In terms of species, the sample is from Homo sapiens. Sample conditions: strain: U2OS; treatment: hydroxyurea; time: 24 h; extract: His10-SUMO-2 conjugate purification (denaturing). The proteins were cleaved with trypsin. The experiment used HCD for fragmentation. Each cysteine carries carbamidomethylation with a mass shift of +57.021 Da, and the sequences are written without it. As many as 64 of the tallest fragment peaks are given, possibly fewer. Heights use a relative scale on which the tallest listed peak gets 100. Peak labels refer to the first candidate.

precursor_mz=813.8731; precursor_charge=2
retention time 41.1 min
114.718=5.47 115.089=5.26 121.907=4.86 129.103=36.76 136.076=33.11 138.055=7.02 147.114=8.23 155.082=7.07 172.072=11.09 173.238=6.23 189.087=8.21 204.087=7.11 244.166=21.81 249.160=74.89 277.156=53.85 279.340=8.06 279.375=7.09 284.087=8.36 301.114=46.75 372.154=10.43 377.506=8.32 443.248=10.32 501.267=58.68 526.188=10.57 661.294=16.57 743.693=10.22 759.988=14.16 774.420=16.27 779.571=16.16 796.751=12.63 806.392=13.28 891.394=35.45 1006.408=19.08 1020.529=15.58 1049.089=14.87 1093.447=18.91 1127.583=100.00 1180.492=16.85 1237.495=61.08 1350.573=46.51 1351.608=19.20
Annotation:
mz,ion
129.103,y1-H2O
136.076,Y immonium
147.114,y1
249.160,a2
277.156,b2
501.267,y4
661.294,y5
891.394,y7
1006.408,y8
1093.447,y9
1180.492,y10
1237.495,y11
1350.573,y12
Sequence: YLLGSSDTECPEQK
Reliability: 99%
Lower-ranked matches: none in contention
Mass error: +4.5 ppm; Share of listed intensity explained: 53%; Neutral mass: 1625.732 Da; Residues the ladder does not order: Y1-L2, T8-E9, P11-Q13